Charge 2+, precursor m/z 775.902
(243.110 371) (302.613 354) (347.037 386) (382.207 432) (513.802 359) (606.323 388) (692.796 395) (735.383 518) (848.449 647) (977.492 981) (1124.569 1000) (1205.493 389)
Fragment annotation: 1124.57 is y9 | 977.49 is y8 | 848.45 is y7 | 735.38 is y6 | 243.11 is internal GAN
Likeliest peptide: AGANLFELENFVAR
P(correct): 0.90
PTMs: none
Chemical formula: C70H107N19O21
Matched intensity: 57%
Bond coverage: 4 of 13
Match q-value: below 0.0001
Observed mass: 1549.789 Da
Order taken from the database: A1-L5, E9-R14

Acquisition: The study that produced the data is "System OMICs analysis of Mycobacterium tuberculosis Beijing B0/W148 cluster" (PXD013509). The sample was sourced from Mycobacterium tuberculosis. Recorded for this sample: material: cells; medium: Middlebrook 7H9 with OADC; extract: whole-cell lysate, in-gel trypsin digest. Digestion: trypsin. Run on Q Exactive.